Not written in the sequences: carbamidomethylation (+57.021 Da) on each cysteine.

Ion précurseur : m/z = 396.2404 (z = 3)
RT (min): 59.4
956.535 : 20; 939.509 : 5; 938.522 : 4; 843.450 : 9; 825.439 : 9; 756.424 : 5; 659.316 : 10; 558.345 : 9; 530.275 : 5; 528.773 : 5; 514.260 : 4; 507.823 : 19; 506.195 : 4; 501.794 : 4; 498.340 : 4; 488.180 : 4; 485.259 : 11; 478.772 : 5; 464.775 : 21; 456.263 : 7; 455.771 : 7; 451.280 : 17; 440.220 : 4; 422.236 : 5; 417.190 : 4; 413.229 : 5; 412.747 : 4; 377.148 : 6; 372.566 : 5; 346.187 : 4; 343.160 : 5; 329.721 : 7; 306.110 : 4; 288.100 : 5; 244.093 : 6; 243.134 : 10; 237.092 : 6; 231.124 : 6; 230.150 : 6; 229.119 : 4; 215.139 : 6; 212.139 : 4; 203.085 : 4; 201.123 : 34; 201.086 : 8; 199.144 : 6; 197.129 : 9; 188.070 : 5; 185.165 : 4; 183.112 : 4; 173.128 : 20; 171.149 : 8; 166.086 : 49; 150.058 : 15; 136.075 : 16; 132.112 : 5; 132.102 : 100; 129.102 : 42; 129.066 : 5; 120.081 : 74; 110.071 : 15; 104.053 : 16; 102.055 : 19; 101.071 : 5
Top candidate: KKQLEESLVL - almost certain, 99%
Modified residues: none; Chemical formula: C53H95N13O17; Intensity explained: 31%; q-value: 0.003; Protein: RNA-binding Raly-like protein (RALYL, Q86SE5); Position in protein: 232-241; Taxon: Homo sapiens; Precursor neutral mass: 1185.699 Da; Order taken from the database: Q3-L4
Peak identities:
956.535 : 20 <b(8)>; 939.509 : 5 <b(8)-NH3>; 938.522 : 4 <b(8)-H2O>; 843.450 : 9 <b(7)>; 825.439 : 9 <b(7)-H2O>; 756.424 : 5 <b(6)>; 659.316 : 10 <n/a>; 558.345 : 9 <n/a>; 530.275 : 5 <n/a>; 528.773 : 5 <n/a>; 514.260 : 4 <n/a>; 507.823 : 19 <n/a>; 506.195 : 4 <n/a>; 501.794 : 4 <n/a>; 498.340 : 4 <b(4)>; 488.180 : 4 <n/a>; 485.259 : 11 <n/a>; 478.772 : 5 <b(8) 2+>; 464.775 : 21 <n/a>; 456.263 : 7 <n/a>; 455.771 : 7 <n/a>; 451.280 : 17 <n/a>; 440.220 : 4 <n/a>; 422.236 : 5 <b(7) 2+>; 417.190 : 4 <n/a>; 413.229 : 5 <b(7)-H2O 2+>; 412.747 : 4 <n/a>; 377.148 : 6 <n/a>; 372.566 : 5 <n/a>; 346.187 : 4 <n/a>; 343.160 : 5 <n/a>; 329.721 : 7 <n/a>; 306.110 : 4 <n/a>; 288.100 : 5 <n/a>; 244.093 : 6 <n/a>; 243.134 : 10 <n/a>; 237.092 : 6 <n/a>; 231.124 : 6 <n/a>; 230.150 : 6 <n/a>; 229.119 : 4 <n/a>; 215.139 : 6 <n/a>; 212.139 : 4 <n/a>; 203.085 : 4 <n/a>; 201.123 : 34 <n/a>; 201.086 : 8 <n/a>; 199.144 : 6 <n/a>; 197.129 : 9 <n/a>; 188.070 : 5 <n/a>; 185.165 : 4 <n/a>; 183.112 : 4 <n/a>; 173.128 : 20 <n/a>; 171.149 : 8 <n/a>; 166.086 : 49 <n/a>; 150.058 : 15 <n/a>; 136.075 : 16 <n/a>; 132.112 : 5 <n/a>; 132.102 : 100 <y(1)>; 129.102 : 42 <b(2) 2+>; 129.066 : 5 <n/a>; 120.081 : 74 <n/a>; 110.071 : 15 <n/a>; 104.053 : 16 <n/a>; 102.055 : 19 <immonium E>; 101.071 : 5 <immonium Q>

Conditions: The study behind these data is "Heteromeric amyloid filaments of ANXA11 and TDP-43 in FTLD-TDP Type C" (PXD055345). The sample analysed here came from Homo sapiens. Experimental condition: material: prefrontal cortex, sarkosyl-insoluble filament extract; clinical group: FTLD-TDP type C; extract: sarkosyl-insoluble, chymotrypsin digest; fraction: 1. Proteins were cut into peptides with chymotrypsin. Fragmentation was carried out by HCD, with Q Exactive Plus as the instrument.